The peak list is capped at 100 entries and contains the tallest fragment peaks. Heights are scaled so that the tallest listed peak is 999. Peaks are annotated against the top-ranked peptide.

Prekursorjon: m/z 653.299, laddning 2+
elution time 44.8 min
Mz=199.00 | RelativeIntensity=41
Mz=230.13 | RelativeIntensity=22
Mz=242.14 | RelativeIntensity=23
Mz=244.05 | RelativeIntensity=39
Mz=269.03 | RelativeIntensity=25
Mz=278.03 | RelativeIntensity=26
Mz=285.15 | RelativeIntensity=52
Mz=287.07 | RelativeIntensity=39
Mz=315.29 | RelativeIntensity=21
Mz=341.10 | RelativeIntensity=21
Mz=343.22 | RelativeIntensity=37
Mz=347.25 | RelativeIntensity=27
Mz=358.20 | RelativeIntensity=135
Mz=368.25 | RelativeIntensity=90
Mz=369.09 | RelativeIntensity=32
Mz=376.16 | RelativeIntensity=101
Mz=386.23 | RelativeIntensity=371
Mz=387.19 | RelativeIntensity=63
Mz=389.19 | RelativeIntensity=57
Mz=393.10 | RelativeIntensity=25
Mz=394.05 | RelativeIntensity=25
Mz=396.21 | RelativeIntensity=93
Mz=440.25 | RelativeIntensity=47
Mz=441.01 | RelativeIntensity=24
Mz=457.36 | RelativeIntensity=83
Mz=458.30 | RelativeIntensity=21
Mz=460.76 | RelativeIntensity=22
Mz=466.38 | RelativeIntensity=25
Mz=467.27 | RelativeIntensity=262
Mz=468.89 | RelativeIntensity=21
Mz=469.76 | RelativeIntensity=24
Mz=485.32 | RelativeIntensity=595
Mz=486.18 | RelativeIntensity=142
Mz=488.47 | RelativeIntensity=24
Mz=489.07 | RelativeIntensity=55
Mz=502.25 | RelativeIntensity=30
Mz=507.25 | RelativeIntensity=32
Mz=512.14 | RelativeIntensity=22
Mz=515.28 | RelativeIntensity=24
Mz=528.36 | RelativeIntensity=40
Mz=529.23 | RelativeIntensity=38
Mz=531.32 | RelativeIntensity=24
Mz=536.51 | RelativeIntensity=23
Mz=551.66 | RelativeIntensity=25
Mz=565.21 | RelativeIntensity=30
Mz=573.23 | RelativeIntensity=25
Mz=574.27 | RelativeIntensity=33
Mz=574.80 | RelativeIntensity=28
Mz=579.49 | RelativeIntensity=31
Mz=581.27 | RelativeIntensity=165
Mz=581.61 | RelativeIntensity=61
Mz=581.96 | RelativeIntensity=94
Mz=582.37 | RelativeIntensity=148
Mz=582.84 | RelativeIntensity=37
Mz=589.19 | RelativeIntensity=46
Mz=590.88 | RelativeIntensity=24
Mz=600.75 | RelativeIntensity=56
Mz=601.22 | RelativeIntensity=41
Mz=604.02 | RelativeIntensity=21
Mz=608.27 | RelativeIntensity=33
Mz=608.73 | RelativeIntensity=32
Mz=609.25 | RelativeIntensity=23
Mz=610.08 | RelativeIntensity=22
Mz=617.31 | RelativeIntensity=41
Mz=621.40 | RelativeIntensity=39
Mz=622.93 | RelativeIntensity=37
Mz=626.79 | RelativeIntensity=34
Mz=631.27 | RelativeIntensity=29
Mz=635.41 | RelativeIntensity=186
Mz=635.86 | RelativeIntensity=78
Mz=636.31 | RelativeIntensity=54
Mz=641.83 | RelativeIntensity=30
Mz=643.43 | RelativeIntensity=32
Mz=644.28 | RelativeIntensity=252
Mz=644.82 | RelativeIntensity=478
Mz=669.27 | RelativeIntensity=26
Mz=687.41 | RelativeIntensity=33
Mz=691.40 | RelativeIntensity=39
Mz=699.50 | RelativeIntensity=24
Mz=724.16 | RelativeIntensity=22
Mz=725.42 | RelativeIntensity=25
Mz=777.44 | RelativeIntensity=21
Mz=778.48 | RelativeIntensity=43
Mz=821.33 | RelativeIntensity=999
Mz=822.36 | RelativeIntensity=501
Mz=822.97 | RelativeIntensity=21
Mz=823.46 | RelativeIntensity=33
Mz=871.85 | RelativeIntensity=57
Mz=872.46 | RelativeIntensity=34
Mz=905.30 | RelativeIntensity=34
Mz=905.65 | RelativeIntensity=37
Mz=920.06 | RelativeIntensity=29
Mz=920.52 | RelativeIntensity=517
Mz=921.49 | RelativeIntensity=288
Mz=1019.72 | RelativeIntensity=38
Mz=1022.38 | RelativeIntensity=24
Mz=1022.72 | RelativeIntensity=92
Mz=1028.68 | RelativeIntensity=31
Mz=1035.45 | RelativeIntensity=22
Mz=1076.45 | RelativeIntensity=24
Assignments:
821.33: y7
920.52: y8 +V
1076.45: y10 +GV
230.13: b3 +AAS
287.07: b4 +G
386.23: b5 +V
485.32: b6 +V
376.16: y3-NH3
368.25: b5-H2O
467.27: b6-H2O
358.20: a5
644.28: prec-H2O^2+
369.09: b5-H2O 13C
387.19: b5 13C
486.18: b6 13C
822.36: y7 13C
921.49: y8 13C
Top hit: AASGVVPSEDDMK
Conf.: firm, 99%
Formula: C53H88N14O22S
Calculated mass: 1304.5918 Da
Share of listed intensity explained: 54%
Backbone bonds with an ion: 4 of 12
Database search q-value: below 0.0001
Protein: NACHT domain-containing protein (AB1Y20_011556, A0AB34IIW4)
Location: 925-937
Measured neutral mass: 1304.583 Da
Residues whose order the peaks leave open: A1-S3, P7-K13

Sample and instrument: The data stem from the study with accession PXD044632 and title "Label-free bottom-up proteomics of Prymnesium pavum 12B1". Biological source: Prymnesium parvum. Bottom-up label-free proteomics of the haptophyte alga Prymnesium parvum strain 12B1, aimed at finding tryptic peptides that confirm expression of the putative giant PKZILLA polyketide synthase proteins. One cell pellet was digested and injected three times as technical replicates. Recorded for this sample: strain: 12B1; material: lyophilized cell pellet; extract: tryptic peptides (urea/SDS lysate). Proteolysis: trypsin. Fragment spectra were generated by CID and measured on Orbitrap Fusion. Low-resolution MS/MS; allow 0.5 m/z on fragment masses.